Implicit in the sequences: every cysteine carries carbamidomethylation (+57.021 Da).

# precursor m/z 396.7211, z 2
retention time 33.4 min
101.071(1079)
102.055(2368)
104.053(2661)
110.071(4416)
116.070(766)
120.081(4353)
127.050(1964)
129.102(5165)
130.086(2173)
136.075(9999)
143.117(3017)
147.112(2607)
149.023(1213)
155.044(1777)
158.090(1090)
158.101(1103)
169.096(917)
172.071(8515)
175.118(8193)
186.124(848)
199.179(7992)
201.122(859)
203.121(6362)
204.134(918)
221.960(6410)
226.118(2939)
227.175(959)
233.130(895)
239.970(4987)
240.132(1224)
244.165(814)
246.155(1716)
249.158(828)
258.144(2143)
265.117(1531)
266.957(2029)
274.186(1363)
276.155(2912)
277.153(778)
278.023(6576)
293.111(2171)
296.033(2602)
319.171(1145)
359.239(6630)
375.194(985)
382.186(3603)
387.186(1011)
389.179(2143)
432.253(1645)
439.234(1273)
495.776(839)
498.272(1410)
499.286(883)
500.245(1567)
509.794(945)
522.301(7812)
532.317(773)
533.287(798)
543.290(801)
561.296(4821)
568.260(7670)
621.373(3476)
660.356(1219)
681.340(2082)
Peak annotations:
136.075	immonium Y
155.044	b2-NH3
158.090	y1-NH3
172.071	b2
175.118	y1
246.155	y2
359.239	y3
522.301	y4
621.373	y5
Best candidate: GNVYLAR, probability 98%
Chemical formula: C35H57N11O10
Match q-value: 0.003
Peptide ends: one end was not made by the enzyme

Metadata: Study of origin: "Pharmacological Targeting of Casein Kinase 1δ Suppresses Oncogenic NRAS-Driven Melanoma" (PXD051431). Sample organism: Homo sapiens. The study asks how oncogenic NRAS Q61 mutants are stabilised in melanoma and identifies CK1δ and the deubiquitinase USP46 as regulators. Tandem affinity purification coupled to mass spectrometry was used to find interactors of FLAG-S-tagged NRAS Q61R and USP46, compared with an empty vector control, in melanoma cells. The sample: material: cells; treatment: bait: FLAG-S-USP46; extract: tandem affinity purification (anti-FLAG then S-protein). Protease used: trypsin. Instrument: Q Exactive (fragmentation by HCD).